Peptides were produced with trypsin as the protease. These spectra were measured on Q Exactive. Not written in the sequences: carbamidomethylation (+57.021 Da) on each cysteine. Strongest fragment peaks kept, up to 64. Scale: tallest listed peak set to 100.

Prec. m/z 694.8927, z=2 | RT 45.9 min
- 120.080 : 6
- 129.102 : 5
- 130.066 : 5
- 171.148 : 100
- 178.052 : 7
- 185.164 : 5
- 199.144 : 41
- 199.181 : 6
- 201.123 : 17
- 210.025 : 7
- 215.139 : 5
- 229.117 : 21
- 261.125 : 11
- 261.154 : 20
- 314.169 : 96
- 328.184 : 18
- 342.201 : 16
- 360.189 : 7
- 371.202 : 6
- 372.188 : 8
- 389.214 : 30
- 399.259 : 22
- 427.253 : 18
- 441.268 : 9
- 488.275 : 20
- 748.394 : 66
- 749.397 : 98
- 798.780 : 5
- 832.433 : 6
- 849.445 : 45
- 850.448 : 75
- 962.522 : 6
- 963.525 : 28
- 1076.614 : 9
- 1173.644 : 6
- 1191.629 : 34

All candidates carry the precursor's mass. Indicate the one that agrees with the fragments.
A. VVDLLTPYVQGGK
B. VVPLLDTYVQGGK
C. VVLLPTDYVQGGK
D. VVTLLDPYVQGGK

A: VVDLLTPYVQGGK. b and y ion matches: 9 for A, 4 for B, 4 for C and 5 for D.

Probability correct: 0.99
Explained peaks: {"y(3)+": 261.154, "y(4)+": 389.214, "y(5)+": 488.275, "y(7)+": 748.394, "y(8)+": 849.445, "y(9)+": 962.522, "b(2)+": 199.144, "b(3)+": 314.169, "b(4)+": 427.253, "y(1)-H2O+": 129.102, "y(4)-H2O+": 371.202, "y(4)-NH3+": 372.188, "a(2)+": 171.148, "a(4)+": 399.259, "int DL-CO": 201.123, "int LT": 215.139, "int DL": 229.117, "int VDL": 328.184, "int DLL": 342.201, "int PYV": 360.189, "int VDLL": 441.268}